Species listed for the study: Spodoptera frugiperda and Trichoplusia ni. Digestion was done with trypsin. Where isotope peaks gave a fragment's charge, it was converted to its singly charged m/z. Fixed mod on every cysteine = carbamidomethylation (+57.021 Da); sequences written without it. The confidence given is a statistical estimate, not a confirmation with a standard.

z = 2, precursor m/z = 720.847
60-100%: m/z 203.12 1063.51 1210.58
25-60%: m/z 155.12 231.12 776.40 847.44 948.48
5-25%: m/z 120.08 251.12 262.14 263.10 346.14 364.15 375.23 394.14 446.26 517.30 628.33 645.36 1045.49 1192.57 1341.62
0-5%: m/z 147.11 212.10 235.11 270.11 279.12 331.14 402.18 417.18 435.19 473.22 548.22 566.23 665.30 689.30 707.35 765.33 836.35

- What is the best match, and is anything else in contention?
  1) VMFDTAMQAALDK (99%)

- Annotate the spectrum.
  120.08  F immonium
147.11  y1
203.12  a2
231.12  b2
235.11  internal FD-CO
251.12  internal MF-CO
262.14  y2
263.10  internal FD
279.12  internal MF
331.14  internal AMQ
346.14  internal FDT-H2O
364.15  internal FDT
375.23  y3
394.14  internal MFD
402.18  internal AMQA
435.19  internal FDTA
446.26  y4
517.30  y5
628.33  y6-NH3
645.36  y6
665.30  b6
776.40  y7
847.44  y8
948.48  y9
1063.51  y10
1192.57  y11-H2O
1210.58  y11
1341.62  y12

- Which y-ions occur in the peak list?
  y1, y2, y3, y4, y5, y6, y7, y8, y9, y10, y11 and y12.